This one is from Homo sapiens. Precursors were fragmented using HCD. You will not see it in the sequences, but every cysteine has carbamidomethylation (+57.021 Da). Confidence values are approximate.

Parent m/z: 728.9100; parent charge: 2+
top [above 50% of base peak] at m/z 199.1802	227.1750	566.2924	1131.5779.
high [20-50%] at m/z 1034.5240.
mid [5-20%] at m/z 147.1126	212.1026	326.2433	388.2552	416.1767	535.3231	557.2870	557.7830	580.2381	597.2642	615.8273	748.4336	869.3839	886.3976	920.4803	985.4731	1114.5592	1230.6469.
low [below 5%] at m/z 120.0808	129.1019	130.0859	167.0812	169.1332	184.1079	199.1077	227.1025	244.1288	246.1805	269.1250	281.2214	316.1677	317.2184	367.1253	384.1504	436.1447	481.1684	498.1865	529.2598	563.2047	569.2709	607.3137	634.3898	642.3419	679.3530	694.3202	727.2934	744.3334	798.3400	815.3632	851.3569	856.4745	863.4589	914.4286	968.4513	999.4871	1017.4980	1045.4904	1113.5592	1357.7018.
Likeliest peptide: IIVPNGDNVFAAVK
Certainty: 99%
Mods: none
Calculated mass: 1455.8086 Da
Mass error: -2.1 ppm
Intensity explained: 85%
Bond coverage: 12 of 13
Neutral mass: 1455.805 Da
Interpreted peaks:
120.08  F immonium
129.10  y1-H2O
130.09  y1-NH3
147.11  y1
184.11  internal PN-CO
199.18  a2
212.10  internal PN
227.18  b2
246.18  y2
269.13  internal PNG
317.22  y3
326.24  b3
384.15  internal PNGD
388.26  y4
535.32  y5
557.29  y11-H2O^2
557.78  y11-NH3^2
566.29  y11^2
597.26  internal PNGDNV
607.31  y12-NH3^2
615.83  y12^2
634.39  y6
748.43  y7
863.46  y8
920.48  y9
1017.50  y10-NH3
1034.52  y10
1113.56  y11-H2O
1114.56  y11-NH3
1131.58  y11
1230.65  y12